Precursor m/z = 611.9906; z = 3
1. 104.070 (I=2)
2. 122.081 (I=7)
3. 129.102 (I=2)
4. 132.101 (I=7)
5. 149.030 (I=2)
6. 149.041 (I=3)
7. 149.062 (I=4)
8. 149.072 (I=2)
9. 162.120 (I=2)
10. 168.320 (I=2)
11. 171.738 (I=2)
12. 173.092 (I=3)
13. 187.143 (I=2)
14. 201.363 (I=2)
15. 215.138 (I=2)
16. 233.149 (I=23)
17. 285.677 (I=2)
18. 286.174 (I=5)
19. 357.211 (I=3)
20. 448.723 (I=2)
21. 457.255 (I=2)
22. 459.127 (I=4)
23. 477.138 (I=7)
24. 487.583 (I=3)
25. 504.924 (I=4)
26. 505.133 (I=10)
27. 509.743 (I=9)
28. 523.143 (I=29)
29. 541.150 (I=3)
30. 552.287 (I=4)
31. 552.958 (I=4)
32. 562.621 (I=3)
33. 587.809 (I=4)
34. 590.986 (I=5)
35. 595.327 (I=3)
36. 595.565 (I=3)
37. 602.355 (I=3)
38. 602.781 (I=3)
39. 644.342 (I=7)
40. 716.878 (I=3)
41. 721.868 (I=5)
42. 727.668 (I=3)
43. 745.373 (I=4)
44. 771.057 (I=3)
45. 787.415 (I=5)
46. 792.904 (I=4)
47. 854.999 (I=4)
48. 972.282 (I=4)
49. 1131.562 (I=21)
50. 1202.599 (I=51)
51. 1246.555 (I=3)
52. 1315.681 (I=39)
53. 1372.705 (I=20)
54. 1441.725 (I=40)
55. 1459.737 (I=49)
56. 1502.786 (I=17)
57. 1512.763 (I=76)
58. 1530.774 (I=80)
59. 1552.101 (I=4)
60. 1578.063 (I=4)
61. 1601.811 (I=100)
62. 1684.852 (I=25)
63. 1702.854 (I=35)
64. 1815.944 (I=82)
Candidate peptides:
1) SPRGPGQGSGHLAIGSAATL, 99%
Modified residues: none | Elemental formula: C77H128N26O26 | Calculated mass: 1832.9493 Da | Bonds covered: 10 of 19 | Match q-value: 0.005 | Source protein: Arf-GAP with coiled-coil, ANK repeat and PH domain-containing protein 1 (ACAP1, Q15027) | Position in protein: 371-390 | Neutral mass: 1832.950 Da | Residues the ladder does not order: S1-G6, Q7-H11
Assignments:
1. 104.070 (I=2) <unassigned>
2. 122.081 (I=7) <unassigned>
3. 129.102 (I=2) <unassigned>
4. 132.101 (I=7) <y1>
5. 149.030 (I=2) <unassigned>
6. 149.041 (I=3) <unassigned>
7. 149.062 (I=4) <unassigned>
8. 149.072 (I=2) <unassigned>
9. 162.120 (I=2) <unassigned>
10. 168.320 (I=2) <unassigned>
11. 171.738 (I=2) <unassigned>
12. 173.092 (I=3) <int AT>
13. 187.143 (I=2) <unassigned>
14. 201.363 (I=2) <unassigned>
15. 215.138 (I=2) <y2-18>
16. 233.149 (I=23) <y2>
17. 285.677 (I=2) <unassigned>
18. 286.174 (I=5) <y3-18>
19. 357.211 (I=3) <y4-18>
20. 448.723 (I=2) <unassigned>
21. 457.255 (I=2) <unassigned>
22. 459.127 (I=4) <unassigned>
23. 477.138 (I=7) <unassigned>
24. 487.583 (I=3) <unassigned>
25. 504.924 (I=4) <unassigned>
26. 505.133 (I=10) <unassigned>
27. 509.743 (I=9) <b11^2>
28. 523.143 (I=29) <unassigned>
29. 541.150 (I=3) <unassigned>
30. 552.287 (I=4) <b6>
31. 552.958 (I=4) <unassigned>
32. 562.621 (I=3) <unassigned>
33. 587.809 (I=4) <unassigned>
34. 590.986 (I=5) <unassigned>
35. 595.327 (I=3) <unassigned>
36. 595.565 (I=3) <unassigned>
37. 602.355 (I=3) <unassigned>
38. 602.781 (I=3) <unassigned>
39. 644.342 (I=7) <unassigned>
40. 716.878 (I=3) <unassigned>
41. 721.868 (I=5) <unassigned>
42. 727.668 (I=3) <unassigned>
43. 745.373 (I=4) <unassigned>
44. 771.057 (I=3) <unassigned>
45. 787.415 (I=5) <unassigned>
46. 792.904 (I=4) <unassigned>
47. 854.999 (I=4) <unassigned>
48. 972.282 (I=4) <unassigned>
49. 1131.562 (I=21) <b12>
50. 1202.599 (I=51) <b13>
51. 1246.555 (I=3) <unassigned>
52. 1315.681 (I=39) <b14>
53. 1372.705 (I=20) <b15>
54. 1441.725 (I=40) <b16-18>
55. 1459.737 (I=49) <b16>
56. 1502.786 (I=17) <a17>
57. 1512.763 (I=76) <b17-18>
58. 1530.774 (I=80) <b17>
59. 1552.101 (I=4) <unassigned>
60. 1578.063 (I=4) <unassigned>
61. 1601.811 (I=100) <b18>
62. 1684.852 (I=25) <b19-18>
63. 1702.854 (I=35) <b19>
64. 1815.944 (I=82) <unassigned>

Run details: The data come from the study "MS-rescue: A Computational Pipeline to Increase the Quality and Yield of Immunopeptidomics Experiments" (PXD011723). Sample: Homo sapiens. These peptides were analyzed without prior protease digestion. Note that the instrument was Orbitrap Fusion Lumos.